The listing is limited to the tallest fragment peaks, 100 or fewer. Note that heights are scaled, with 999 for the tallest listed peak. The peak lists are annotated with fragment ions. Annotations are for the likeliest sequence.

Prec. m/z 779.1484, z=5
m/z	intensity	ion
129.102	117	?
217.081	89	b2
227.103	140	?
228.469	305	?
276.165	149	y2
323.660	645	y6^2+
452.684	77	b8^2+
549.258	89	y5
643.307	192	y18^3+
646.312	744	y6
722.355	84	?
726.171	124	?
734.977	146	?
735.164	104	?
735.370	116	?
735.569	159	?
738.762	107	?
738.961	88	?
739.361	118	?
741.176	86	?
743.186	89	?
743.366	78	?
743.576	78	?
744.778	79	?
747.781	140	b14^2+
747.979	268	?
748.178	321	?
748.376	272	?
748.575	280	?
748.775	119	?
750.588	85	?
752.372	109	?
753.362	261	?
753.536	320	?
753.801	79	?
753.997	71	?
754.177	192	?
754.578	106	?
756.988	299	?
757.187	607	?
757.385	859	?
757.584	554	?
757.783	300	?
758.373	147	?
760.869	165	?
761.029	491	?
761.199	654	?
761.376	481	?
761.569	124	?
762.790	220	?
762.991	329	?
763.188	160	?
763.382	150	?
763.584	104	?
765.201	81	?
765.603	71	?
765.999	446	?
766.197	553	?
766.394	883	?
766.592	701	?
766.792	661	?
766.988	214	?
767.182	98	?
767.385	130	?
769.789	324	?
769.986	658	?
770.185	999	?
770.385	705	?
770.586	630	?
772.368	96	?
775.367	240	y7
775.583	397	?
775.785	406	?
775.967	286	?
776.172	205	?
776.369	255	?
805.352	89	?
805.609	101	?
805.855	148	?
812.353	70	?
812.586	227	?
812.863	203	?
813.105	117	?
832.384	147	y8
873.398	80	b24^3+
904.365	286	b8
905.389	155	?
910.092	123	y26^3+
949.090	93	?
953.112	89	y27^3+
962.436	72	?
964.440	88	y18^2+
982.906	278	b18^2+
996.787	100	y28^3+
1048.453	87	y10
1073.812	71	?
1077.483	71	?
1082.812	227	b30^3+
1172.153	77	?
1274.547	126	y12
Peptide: SEREGESEMEGGSEREGKPEIEGKPESEGEPGSETR
Estimated probability: 90%
Other contenders: none
Modified residues: none
Molecular formula: C154H247N47O69S
Calculated monoisotopic mass: 3890.6984 Da
Precursor error: +1.8 ppm
Matched intensity: 16%
Bonds covered: 13 of 35
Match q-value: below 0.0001
From protein: Transcription elongation factor A protein-like 4 (TCEAL4, Q96EI5)
Protein positions: 76-111
Measured neutral mass: 3890.706 Da

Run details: The analysed material came from Homo sapiens. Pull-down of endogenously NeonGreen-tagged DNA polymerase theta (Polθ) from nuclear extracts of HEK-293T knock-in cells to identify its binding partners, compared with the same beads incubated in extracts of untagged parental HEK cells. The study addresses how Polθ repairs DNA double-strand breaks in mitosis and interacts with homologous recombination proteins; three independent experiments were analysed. Sample details: strain: HEK-293T; material: nuclear extract; extract: mNeonGreen-Trap immunoprecipitation. Proteins were subjected to digestion with trypsin. MS2 spectra: HCD, acquired on Orbitrap Exploris 480.